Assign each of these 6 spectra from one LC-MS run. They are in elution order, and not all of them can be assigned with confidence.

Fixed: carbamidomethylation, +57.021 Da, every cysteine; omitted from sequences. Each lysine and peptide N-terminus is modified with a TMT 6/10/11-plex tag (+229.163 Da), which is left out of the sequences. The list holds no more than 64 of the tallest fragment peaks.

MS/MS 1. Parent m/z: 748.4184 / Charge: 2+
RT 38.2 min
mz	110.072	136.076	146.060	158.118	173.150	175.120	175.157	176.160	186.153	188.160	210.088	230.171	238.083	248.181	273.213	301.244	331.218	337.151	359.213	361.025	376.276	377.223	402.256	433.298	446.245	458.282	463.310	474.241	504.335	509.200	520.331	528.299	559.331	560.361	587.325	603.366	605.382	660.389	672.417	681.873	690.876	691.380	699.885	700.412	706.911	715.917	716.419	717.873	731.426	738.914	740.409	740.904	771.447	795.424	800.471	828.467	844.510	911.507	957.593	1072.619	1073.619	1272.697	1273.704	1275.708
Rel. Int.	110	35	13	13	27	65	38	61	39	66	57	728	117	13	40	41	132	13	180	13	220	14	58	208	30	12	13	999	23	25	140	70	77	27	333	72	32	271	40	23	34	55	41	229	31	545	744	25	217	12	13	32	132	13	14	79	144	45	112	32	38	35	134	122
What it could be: {"EDILAGM[Oxidation]SGK selected as M+1": 0.99}
Molecular formula: C58[13C]8H113N13[15N]2O21S
Cleavages seen: 9 of 9
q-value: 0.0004
Order taken from the database: none
Ions assigned: 474.241 = b2, 716.419 = parent-CH4SO^2 M+1, 230.171 = tag ion, 715.917 = parent-CH4SO^2, 587.325 = b3, 660.389 = y5-CH4SO, 700.412 = b4, 376.276 = y1, 731.426 = y6-CH4SO, 433.298 = y2, 359.213 = b1, 844.510 = y7-CH4SO, 520.331 = y3, 331.218 = a1, 771.447 = b5, 957.593 = y8-CH4SO, 828.467 = b6, 559.331 = a3, 603.366 = y4-CH4SO, 911.507 = b7-CH4SO, 672.417 = a4, 1073.619 = y9-CH4SO M+1, 1072.619 = y9-CH4SO, 446.245 = a2, 800.471 = a6, 795.424 = y6, 738.914 = parent-H2O^2

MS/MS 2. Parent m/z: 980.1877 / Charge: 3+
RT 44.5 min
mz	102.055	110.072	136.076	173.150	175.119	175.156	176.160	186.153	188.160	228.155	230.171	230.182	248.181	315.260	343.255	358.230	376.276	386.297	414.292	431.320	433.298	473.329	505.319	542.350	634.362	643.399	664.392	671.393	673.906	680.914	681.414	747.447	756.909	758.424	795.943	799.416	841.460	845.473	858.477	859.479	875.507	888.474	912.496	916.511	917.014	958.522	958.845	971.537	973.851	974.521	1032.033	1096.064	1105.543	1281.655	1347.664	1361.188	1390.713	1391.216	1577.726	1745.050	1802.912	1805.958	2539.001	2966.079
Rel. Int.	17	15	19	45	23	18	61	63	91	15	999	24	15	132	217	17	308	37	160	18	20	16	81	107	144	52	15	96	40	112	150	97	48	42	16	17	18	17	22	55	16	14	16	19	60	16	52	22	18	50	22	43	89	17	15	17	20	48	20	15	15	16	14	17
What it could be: not identified

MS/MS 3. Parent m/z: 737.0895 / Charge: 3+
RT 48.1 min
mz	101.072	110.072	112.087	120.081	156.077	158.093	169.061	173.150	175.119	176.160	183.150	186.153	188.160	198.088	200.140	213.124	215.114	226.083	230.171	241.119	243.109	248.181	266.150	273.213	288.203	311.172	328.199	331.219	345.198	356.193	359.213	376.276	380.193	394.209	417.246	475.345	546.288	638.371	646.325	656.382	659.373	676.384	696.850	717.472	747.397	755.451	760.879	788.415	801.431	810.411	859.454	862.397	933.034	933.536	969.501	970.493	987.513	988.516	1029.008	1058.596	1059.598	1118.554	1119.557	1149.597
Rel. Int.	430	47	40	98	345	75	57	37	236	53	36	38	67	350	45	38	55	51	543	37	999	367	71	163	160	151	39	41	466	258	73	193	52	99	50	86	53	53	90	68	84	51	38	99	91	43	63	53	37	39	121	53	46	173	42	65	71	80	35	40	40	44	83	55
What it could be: {"DPITVPE[Methyl]RPEDLEVK": 0.70, "DPITVPER[Methyl]PEDLEVK": 0.10, "DPITVPERPE[Methyl]DLEVK": 0.05}
The doubt is over which residue is modified.
Ions assigned (first sequence): 230.171 = tag ion, 345.198 = b1, 376.276 = y1, 859.454 = b13-NH3^2, 717.472 = y4, 475.345 = y2, 656.382 = b4, 638.371 = b4-H2O, 933.034 = y14^2, 755.451 = b5, 1059.598 = y7 M+1, 1058.596 = y7, 112.087 = Imm-R-NH3

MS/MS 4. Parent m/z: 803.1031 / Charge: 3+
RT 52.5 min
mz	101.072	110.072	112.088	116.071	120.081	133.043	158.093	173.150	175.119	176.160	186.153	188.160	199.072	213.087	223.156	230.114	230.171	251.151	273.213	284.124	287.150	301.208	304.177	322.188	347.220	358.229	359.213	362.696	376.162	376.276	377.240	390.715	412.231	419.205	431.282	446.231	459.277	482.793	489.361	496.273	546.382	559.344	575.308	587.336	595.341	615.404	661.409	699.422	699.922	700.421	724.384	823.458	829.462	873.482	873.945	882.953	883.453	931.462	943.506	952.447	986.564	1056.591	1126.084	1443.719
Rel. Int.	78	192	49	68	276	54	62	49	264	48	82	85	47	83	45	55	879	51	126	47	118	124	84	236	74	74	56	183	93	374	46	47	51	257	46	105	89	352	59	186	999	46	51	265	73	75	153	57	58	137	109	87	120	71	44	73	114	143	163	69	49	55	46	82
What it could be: unknown

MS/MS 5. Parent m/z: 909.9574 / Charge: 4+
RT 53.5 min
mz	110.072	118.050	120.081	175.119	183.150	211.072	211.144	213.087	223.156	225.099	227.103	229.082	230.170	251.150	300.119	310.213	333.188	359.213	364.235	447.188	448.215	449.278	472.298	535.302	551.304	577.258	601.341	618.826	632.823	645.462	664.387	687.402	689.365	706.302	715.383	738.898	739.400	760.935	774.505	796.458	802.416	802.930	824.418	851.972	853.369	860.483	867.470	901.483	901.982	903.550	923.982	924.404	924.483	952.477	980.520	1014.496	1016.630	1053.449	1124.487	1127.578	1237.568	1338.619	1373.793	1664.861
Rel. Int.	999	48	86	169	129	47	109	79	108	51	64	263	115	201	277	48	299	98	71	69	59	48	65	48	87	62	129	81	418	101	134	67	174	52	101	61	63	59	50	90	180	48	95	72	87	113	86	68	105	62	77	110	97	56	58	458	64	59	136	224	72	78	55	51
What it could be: {"ELENSPDIHIVQAGN[Deamidated]LHSLTIAEAFEEDTGR selected as M+1": 0.50, "ELENSPDIHIVQAGNLHSLTIAEAFEEDTGR selected as M+2": 0.35}
Either deamidation, or the instrument picked a heavier isotope.
Ions assigned (first sequence): 110.072 = Imm-H, 1014.496 = b7, 632.823 = b9^2, 333.188 = y3, 300.119 = internal SPD, 1127.578 = b8, 251.150 = internal IH, 802.416 = b5, 689.365 = b10^2, 175.119 = y1, 1124.487 = y10, 601.341 = b3, 230.170 = tag ion, 924.404 = y8, 223.156 = internal IH-CO, 715.383 = b4, 359.213 = b1, 853.369 = y7, 120.081 = Imm-F, 213.087 = internal PD, 1338.619 = y12, 1237.568 = y11, 364.235 = internal IHI, 472.298 = b2, 739.400 = b11^2 M+1, 577.258 = y5, 738.898 = b11^2, 1053.449 = y9, 448.215 = y4, 706.302 = y6, 225.099 = internal HS, 802.930 = b12^2

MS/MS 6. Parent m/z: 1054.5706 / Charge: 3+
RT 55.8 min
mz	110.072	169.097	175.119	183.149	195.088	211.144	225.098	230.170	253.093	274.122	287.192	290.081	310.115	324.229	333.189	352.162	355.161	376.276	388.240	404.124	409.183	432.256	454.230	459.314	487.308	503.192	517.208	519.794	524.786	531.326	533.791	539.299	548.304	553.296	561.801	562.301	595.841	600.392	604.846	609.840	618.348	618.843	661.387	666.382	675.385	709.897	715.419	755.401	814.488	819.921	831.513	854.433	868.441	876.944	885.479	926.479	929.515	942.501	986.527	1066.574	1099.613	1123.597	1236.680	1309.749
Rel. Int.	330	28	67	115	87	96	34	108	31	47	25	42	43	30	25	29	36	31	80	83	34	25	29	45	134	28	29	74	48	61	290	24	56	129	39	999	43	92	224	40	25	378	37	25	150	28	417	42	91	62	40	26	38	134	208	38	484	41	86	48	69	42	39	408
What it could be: {"GTVIDVDHGIICENVPIITPAGEVVASR selected as M+1": 0.99}
Molecular formula: C135[13C]4H231N36[15N]O44S
Cleavages seen: 22 of 27
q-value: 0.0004
Order taken from the database: P16-I17, P20-E23, A26-S27
Ions assigned: 562.301 = b9^2, 929.515 = b7, 715.419 = b5, 1309.749 = y13, 618.843 = b10^2, 110.072 = Imm-H, 533.791 = b8^2, 885.479 = y9, 675.385 = b11^2, 876.944 = b14^2, 487.308 = b3, 553.296 = b9-H2O^2, 183.149 = internal PI-CO, 230.170 = tag ion, 211.144 = internal PI, 600.392 = b4, 814.488 = b6, 195.088 = internal HG, 986.527 = y10, 404.124 = internal CEN, 388.240 = b2, 1099.613 = y11, 175.119 = y1, 819.921 = b13^2, 531.326 = y5, 1066.574 = b8, 524.786 = b8-H2O^2, 274.122 = internal IC, 459.314 = a3, 310.115 = internal DHG, 290.081 = internal CE, 755.401 = b12^2, 1123.597 = b9, 609.840 = b10-H2O^2, 1236.680 = b10, 926.479 = b15^2, 355.161 = internal PAGE, 225.098 = internal DH-CO, 409.183 = internal VDHG, 253.093 = internal DH, 324.229 = internal PII, 517.208 = internal ICEN, 352.162 = internal VDH, 454.230 = internal PAGEV, 503.192 = internal CENV, 169.097 = internal PA, 432.256 = y4, 287.192 = b1, 333.189 = y3, 666.382 = b11-H2O^2

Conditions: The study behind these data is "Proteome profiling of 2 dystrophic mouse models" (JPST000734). The sample material stems from Mus musculus. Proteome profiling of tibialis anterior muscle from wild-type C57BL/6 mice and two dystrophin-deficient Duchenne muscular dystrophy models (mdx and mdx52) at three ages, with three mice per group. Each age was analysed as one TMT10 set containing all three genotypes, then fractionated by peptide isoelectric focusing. The sample: strain: C57BL/6 background; material: tibialis anterior muscle; health: mixed: healthy and Duchenne muscular dystrophy models; multiplexed genotypes: wild type, mdx, mdx52 (3 mice each); fraction: IEF fraction 32. Digestion: trypsin. Acquisition details: instrument Q Exactive, fragmentation HCD.